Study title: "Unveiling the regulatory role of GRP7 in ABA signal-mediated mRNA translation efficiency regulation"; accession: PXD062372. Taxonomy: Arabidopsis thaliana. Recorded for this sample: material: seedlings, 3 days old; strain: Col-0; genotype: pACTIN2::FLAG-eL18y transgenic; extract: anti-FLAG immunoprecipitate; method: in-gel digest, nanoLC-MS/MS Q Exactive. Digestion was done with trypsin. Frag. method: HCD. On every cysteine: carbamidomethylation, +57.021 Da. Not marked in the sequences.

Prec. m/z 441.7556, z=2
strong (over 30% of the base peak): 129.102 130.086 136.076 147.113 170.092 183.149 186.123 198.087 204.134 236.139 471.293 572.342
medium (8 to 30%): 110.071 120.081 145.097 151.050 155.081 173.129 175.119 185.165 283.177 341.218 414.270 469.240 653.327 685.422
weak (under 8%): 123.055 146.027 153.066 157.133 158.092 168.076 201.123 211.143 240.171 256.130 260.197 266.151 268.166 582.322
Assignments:
147.113 y(1) +K
204.134 y(2) +G
414.270 y(4) +PI
471.293 y(5) +G
572.342 y(6) +T
685.422 y(7) +I
198.087 b(3) +GS(-h2o)A
469.240 b(6) +ITG
129.102 y(1)-H2O
130.086 y(1)-NH3
186.123 y(2)-H2O
170.092 a(3)
155.081 int(GP)
183.149 int(PI-CO)
211.143 int(PI)
256.130 int(TGP)
268.166 int(GPI)
ID: GS(-h2o)AITGPIGK
Confidence: highly likely
Alternative assignments: none
Chemical formula: C39H67N11O12; Precursor mass error: -0.5 ppm; Intensity explained: 65%; Backbone bonds with an ion: 6 of 9; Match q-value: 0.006; Residues whose order the peaks leave open: G1-A3, P7-I8